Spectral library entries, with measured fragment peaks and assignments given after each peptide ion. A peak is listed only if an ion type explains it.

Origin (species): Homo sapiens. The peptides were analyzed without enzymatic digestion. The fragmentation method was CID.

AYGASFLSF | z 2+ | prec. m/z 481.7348
166.086  19.5 (y1)
207.112  9.6 (a2)
235.106  11.8 (b2)
253.117  57.7 (y2)
292.128  2.7 (b3)
363.166  23.8 (b4)
366.201  42.7 (y3)
450.197  28.5 (b5)
513.269  34.0 (y4)
579.255  3.5 (b6-18)
582.292  2.6 (y5-18)
597.266  49.6 (b6)
600.302  31.1 (y5)
692.341  9.6 (b7-18)
710.349  100.0 (b7)
728.360  3.7 (y7)
779.370  8.8 (b8-18)
797.380  43.7 (b8)
Probability: 99%

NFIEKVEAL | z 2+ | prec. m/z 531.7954
203.139  5.3 (y2)
234.123  34.1 (a2)
245.092  1.0 (b2-17)
262.118  27.7 (b2)
371.228  1.1 (internal IEK)
375.202  31.9 (b3)
457.734  3.3 (b8-17^2+)
465.764  1.3 (y8-18^2+)
466.246  13.8 (b8^2+)
474.774  3.5 (y8^2+)
504.243  7.1 (b4)
559.347  5.8 (y5)
670.377  3.2 (y6-18)
688.386  51.1 (y6)
731.411  4.8 (b6)
783.453  1.1 (y7-18)
801.470  100.0 (y7)
860.451  16.0 (b7)
914.458  3.6 (b8-17)
931.486  21.6 (b8)
Probability: 99%

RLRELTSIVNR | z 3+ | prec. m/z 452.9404
278.171  30.1 (b4^2+)
388.230  29.0 (y3)
485.294  69.9 (b8^2+)
534.830  76.6 (b9^2+)
588.346  100.0 (y5)
591.851  69.7 (b10^2+)
600.857  33.4 (y10^2+)
802.481  22.5 (y7)
Probability: 99%

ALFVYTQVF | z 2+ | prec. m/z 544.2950
166.086  12.1 (y1)
265.154  3.2 (y2)
332.197  10.2 (b3)
393.213  15.8 (y3)
431.264  44.8 (b4)
494.259  100.0 (y4)
594.327  87.3 (b5)
657.323  62.5 (y5)
695.373  18.9 (b6)
756.393  5.4 (y6)
823.432  12.7 (b7)
904.496  3.8 (b8-18)
922.501  81.9 (b8)
Probability: 99%

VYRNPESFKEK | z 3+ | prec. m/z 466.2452
235.144  25.2 (a2)
263.139  5.2 (b2)
315.669  5.0 (b5^2+)
319.679  7.1 (y5^2+)
371.679  7.4 (b6-17^2+)
380.192  32.4 (b6^2+)
432.725  34.0 (y7^2+)
497.246  9.3 (b8^2+)
533.281  41.3 (b4)
558.794  10.9 (y9-18^2+)
561.286  7.6 (b9^2+)
567.799  36.6 (y9^2+)
620.342  5.9 (y5-18)
625.810  11.4 (b10^2+)
638.349  100.0 (y5)
649.328  57.2 (y10^2+)
759.376  9.8 (b6)
Probability: 99%